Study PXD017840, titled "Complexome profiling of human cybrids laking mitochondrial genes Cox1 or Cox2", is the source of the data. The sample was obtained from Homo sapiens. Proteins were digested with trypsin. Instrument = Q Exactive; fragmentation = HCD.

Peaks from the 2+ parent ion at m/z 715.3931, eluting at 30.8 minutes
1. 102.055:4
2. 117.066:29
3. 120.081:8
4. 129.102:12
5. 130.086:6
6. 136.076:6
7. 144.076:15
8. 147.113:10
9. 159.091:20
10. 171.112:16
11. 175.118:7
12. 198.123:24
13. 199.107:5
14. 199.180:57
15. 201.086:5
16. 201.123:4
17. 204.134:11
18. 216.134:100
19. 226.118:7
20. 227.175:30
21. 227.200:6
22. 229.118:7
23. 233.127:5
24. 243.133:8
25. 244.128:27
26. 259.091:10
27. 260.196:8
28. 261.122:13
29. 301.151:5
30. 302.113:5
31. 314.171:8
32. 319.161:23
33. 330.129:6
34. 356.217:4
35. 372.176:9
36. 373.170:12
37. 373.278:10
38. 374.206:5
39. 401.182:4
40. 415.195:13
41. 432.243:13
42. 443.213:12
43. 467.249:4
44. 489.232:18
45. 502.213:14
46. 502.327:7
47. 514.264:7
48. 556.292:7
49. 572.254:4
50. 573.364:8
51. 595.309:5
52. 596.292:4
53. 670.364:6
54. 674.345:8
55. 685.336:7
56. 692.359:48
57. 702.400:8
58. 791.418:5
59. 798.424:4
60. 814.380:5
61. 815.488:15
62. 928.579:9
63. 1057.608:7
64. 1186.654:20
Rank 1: (cam)-SVEELLEAELLK [70%] or other [30%]
Fragment assignments: 216.134 is a2 | 117.066 is a1 | 244.128 is b2 | 1186.654 is y10 | 815.488 is y7 | 502.213 is b4 | 129.102 is y1-H2O | 373.170 is b3 | 443.213 is internal LEAE | 147.113 is y1 | 373.278 is y3 | 372.176 is internal EEL | 928.579 is y8 | 702.400 is y6 | 260.196 is y2 | 573.364 is y5 | 314.171 is internal LEA | 502.327 is y4 | 226.118 is b2-H2O | 1057.608 is y9 | 330.129 is internal EAE | 130.086 is y1-NH3 | 356.217 is internal ELL | 102.055 is imm(E)